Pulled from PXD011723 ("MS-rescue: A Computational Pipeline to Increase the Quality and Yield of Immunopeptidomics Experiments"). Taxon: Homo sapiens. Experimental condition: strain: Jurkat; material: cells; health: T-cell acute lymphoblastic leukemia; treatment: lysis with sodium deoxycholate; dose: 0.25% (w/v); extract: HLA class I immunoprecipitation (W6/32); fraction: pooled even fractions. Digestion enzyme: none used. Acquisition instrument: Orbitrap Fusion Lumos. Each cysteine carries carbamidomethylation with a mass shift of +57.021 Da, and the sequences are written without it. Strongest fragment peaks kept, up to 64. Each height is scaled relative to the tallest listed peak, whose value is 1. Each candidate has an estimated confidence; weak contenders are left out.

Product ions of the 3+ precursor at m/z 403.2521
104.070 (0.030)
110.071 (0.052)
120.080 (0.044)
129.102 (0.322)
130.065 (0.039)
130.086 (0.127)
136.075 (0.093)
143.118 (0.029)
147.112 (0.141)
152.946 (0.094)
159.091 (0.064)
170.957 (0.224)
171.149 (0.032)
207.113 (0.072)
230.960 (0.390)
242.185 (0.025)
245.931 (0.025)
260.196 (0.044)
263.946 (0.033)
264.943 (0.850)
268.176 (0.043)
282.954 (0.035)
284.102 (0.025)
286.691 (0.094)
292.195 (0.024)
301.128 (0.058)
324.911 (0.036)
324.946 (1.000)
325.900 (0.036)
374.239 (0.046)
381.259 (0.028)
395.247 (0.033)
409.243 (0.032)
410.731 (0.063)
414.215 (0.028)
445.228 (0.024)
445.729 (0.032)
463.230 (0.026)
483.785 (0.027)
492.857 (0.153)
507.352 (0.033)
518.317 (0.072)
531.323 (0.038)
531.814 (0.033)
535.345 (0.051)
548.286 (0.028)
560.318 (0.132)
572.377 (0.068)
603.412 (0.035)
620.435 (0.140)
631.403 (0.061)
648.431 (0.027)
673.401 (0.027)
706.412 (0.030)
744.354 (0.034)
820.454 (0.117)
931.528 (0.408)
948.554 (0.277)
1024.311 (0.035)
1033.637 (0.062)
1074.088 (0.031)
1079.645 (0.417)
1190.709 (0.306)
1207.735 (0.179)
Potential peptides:
1. KLRHIWNLK - confident
Molecular formula: C57H94N18O11; Calculated monoisotopic mass: 1206.7349 Da; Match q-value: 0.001; Protein match: Tafazzin (TAFAZZIN, Q16635); Organism: Homo sapiens; Observed mass: 1206.734 Da
Assignments:
mz,ion
110.071,imm. H
129.102,y1-H2O+
130.086,y1-NH3+
147.112,y1+
159.091,imm. W
242.185,b2+
260.196,y2+
268.176,b4++
374.239,y3+
381.259,b3-NH3+
409.243,b6-NH3++
414.215,internal IWN
483.785,y7++
507.352,a4+
518.317,b4-NH3+
531.323,b8++
531.814,y8-NH3++
535.345,b4+
560.318,y4+
620.435,a5+
631.403,b5-NH3+
648.431,b5+
673.401,y5+
931.528,b7-NH3+
948.554,b7+
1079.645,y8+
1207.735,p+